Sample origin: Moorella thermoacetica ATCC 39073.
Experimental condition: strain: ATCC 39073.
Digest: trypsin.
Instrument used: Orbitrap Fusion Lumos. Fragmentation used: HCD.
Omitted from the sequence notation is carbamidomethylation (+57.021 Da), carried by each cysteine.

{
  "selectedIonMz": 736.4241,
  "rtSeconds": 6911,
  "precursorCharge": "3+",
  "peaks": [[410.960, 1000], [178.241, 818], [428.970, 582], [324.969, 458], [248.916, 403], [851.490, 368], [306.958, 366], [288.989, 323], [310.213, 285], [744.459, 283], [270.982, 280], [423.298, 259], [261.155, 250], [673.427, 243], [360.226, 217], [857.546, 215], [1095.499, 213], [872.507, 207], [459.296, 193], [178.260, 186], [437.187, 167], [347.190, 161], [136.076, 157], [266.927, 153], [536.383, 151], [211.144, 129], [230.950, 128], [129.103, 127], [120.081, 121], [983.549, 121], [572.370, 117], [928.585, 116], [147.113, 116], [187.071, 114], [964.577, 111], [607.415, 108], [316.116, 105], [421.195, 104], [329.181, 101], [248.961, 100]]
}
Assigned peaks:
- 147.11: y1 +K
- 261.16: y2 +N
- 360.23: y3 +V
- 459.30: y4 +V
- 673.43: y6 +TL
- 744.46: y7 +A
- 857.55: y8 +L
- 928.59: y9 +A
- 211.14: b2 +PL
- 310.21: b3 +V
- 423.30: b4 +I
- 536.38: b5 +I
- 607.42: b6 +A
- 851.49: b8 +ED
- 964.58: b9 +I
- 129.10: y1-H2O
- 316.12: AED internal
Proposed sequence: PLVIIAEDIEGEALATLVVNK 99%
Modifications: none | Calculated monoisotopic mass: 2206.2461 Da | Mass error: +2.0 ppm | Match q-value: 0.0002 | Observed mass: 2206.250 Da